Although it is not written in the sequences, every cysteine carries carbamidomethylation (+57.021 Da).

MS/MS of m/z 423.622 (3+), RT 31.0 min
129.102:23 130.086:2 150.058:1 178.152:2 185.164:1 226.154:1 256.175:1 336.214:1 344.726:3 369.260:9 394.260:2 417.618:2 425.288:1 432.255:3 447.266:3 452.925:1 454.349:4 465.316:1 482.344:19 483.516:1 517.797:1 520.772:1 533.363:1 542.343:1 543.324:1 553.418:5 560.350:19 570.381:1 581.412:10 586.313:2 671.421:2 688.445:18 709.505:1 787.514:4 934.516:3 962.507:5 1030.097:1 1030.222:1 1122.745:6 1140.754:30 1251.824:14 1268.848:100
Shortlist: {"RVLLVKIRSGK": "secure, 99%"}
Mods: none | Elemental formula: C57H109N19O13 | Calculated mass: 1267.8452 Da | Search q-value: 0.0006 | Organism: Homo sapiens | Measured neutral mass: 1267.844 Da | Order not shown by the fragments: R1-V2, R8-S9
Fragment annotation:
129.102,y1-H2O
130.086,y1-NH3
256.175,b2
336.214,y6-NH3++
344.726,y6++
369.260,b3
394.260,y7++
417.618,prec-H2O+++
447.266,y4
454.349,a4
465.316,b4-NH3
482.344,b4
533.363,b9++
542.343,y5-H2O
543.324,y5-NH3
553.418,a5
560.350,y5
581.412,b5
671.421,y6-NH3
688.445,y6
709.505,b6
787.514,y7
1122.745,b10
1268.848,prec

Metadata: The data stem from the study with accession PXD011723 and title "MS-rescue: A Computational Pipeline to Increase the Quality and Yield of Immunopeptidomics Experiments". Organism: Homo sapiens. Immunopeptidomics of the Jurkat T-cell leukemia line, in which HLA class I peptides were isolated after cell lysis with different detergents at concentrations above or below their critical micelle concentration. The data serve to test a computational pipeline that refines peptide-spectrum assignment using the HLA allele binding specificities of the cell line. A protease was not used on the sample before the peptides were measured. The mass spectrometer was Orbitrap Fusion Lumos.